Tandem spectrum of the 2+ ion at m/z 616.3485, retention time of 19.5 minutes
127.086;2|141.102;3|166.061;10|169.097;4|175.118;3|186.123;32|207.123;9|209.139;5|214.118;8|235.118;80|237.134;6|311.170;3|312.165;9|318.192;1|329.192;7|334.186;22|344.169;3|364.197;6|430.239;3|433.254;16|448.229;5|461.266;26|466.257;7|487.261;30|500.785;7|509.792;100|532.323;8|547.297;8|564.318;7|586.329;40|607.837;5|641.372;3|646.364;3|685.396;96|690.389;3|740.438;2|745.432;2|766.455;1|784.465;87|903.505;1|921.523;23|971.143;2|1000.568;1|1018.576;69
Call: NVPHVVVGTPGR (prob. 0.99)
Molecular formula: C54H90N18O15 | Explained intensity: 93% | Backbone bonds with an ion: 10 of 11 | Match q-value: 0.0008 | From protein: Eukaryotic translation initiation factor 4A (SS50377_12722, V6LU48) | Residues: 119-130 | Neutral mass: 1230.682 Da | Residues whose order the peaks leave open: N1-V2
Annotation:
127.086;2 = ?|141.102;3 = ?|166.061;10 = ?|169.097;4 = ?|175.118;3 = y1|186.123;32 = a2|207.123;9 = PH-CO internal|209.139;5 = HV-CO internal|214.118;8 = b2|235.118;80 = PH internal|237.134;6 = HV internal|311.170;3 = b3|312.165;9 = y3-NH3|318.192;1 = ?|329.192;7 = y3|334.186;22 = VPH internal|344.169;3 = ?|364.197;6 = ?|430.239;3 = y4|433.254;16 = VPHV internal|448.229;5 = b4|461.266;26 = y9++|466.257;7 = ?|487.261;30 = y5|500.785;7 = b10++|509.792;100 = y10++|532.323;8 = PHVVV internal|547.297;8 = b5|564.318;7 = ?|586.329;40 = y6|607.837;5 = prec-NH3++|641.372;3 = ?|646.364;3 = b6|685.396;96 = y7|690.389;3 = ?|740.438;2 = ?|745.432;2 = b7|766.455;1 = y8-H2O|784.465;87 = y8|903.505;1 = b9|921.523;23 = y9|971.143;2 = ?|1000.568;1 = ?|1018.576;69 = y10

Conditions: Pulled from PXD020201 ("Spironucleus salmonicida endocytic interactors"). The sample under study is from Spironucleus salmonicida. Experimental condition: extract: native anti-HA co-immunoprecipitation eluate. Digest: trypsin. Instrument: Orbitrap Fusion Lumos.